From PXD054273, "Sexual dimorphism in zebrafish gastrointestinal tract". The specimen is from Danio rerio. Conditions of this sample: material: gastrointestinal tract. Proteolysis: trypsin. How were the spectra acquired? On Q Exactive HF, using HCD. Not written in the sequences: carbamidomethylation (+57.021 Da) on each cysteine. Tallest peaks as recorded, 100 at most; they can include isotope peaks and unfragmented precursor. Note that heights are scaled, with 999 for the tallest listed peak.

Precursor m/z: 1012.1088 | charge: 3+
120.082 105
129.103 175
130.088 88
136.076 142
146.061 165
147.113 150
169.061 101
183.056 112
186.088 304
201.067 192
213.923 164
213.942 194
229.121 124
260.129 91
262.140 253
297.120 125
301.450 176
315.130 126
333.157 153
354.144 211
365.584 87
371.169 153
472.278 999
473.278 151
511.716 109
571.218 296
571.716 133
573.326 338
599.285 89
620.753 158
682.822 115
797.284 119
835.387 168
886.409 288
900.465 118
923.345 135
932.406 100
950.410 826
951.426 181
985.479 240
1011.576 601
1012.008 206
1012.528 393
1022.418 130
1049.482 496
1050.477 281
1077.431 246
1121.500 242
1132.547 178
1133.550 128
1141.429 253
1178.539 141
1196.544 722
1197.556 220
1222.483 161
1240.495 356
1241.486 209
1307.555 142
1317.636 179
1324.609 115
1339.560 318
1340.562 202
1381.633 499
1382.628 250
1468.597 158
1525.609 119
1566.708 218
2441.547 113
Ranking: {"W(diox)YDYHTNEVVEGQGQFVDM(ox)DTPLDK": "likely, 80%"}
Measured neutral mass: 3033.305 Da
Peak identities: 120.082: imm. F; 129.103: y1-H2O; 130.088: y1-NH3; 136.076: imm. Y; 147.113: y1; 186.088: internal GQ; 262.140: y2; 297.120: internal EGQ-H2O; 315.130: internal EGQ; 333.157: internal GQF; 354.144: a2; 371.169: internal GQGQ; 472.278: y4; 473.278: y4+i; 571.218: b8^2; 571.716: b8^2+i; 573.326: y5; 620.753: b9^2; 797.284: b5; 835.387: y7; 886.409: y8-CH4SO; 932.406: y8-H2O; 950.410: y8; 985.479: y9-CH4SO; 1049.482: y9; 1050.477: y9+i; 1132.547: y10-CH4SO; 1133.550: y10-CH4SO+i; 1141.429: b8; 1178.539: y10-H2O; 1196.544: y10; 1197.556: y10+i; 1222.483: b9-H2O; 1240.495: b9; 1317.636: y12-CH4SO; 1324.609: y11; 1339.560: b10; 1340.562: b10+i; 1381.633: y12; 1382.628: y12+i; 1468.597: b11; 1525.609: b12; 1566.708: y14